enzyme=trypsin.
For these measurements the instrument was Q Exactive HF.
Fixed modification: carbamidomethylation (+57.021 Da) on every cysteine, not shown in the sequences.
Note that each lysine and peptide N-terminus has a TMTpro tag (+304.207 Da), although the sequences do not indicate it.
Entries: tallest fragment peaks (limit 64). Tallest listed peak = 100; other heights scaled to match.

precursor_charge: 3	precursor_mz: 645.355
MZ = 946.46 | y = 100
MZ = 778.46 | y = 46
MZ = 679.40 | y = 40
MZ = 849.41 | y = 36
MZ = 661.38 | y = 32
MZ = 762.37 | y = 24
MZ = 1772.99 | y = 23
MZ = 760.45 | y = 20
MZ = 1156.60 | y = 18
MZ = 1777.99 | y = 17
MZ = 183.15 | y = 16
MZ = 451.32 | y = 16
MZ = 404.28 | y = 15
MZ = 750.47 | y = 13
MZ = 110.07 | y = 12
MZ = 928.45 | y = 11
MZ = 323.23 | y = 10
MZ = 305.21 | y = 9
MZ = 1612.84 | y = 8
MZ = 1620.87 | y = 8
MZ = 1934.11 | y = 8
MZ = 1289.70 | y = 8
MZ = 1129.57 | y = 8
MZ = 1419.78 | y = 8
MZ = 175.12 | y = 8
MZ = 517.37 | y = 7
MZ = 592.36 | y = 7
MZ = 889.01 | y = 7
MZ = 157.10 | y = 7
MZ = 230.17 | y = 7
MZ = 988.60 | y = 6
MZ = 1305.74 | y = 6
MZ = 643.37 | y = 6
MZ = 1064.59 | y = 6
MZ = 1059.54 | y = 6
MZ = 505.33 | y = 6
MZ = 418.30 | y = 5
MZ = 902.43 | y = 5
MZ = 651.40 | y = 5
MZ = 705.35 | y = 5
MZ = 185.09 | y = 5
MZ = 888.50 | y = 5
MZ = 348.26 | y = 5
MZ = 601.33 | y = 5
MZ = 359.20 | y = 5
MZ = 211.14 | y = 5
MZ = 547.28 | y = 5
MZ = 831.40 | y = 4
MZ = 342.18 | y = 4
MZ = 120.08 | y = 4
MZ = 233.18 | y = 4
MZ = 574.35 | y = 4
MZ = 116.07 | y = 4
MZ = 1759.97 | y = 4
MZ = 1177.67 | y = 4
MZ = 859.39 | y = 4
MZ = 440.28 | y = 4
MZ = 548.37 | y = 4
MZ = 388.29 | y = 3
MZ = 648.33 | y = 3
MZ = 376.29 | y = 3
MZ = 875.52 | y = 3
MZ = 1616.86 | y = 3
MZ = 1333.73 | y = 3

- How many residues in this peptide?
  The peptide has 17 residues.

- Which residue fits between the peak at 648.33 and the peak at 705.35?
  Delta = 57.02; match: glycine (G) (residue mass 57.02).

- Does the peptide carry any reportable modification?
  Negative.

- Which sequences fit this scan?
  VTSSVPLPSGGTSTPSR 0.99

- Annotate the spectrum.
  157.10 [int. PS-CO] | 175.12 [y1] | 183.15 [int. PL-CO] | 185.09 [int. PS] | 211.14 [int. PL] | 305.21 [cleaved tag] | 342.18 [y3-NH3] | 359.20 [y3] | 376.29 [a1] | 404.28 [b1] | 505.33 [b2] | 547.28 [y5] | 574.35 [b3-H2O] | 592.36 [b3] | 648.33 [y6] | 651.40 [a4] | 661.38 [b4-H2O] | 679.40 [b4] | 705.35 [y7] | 750.47 [a5] | 760.45 [b5-H2O] | 762.37 [y8] | 778.46 [b5] | 831.40 [y9-H2O] | 849.41 [y9] | 875.52 [b6] | 928.45 [y10-H2O] | 946.46 [y10] | 988.60 [b7] | 1059.54 [y11] | 1156.60 [y12]

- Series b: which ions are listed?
  b1, b2, b3, b4, b5, b6 and b7.

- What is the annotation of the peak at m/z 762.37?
  The signal at m/z 762.37 corresponds to y8, namely the last 8 residues (GGTSTPSR), charge 1+.

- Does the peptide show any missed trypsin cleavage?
  No missed cleavages.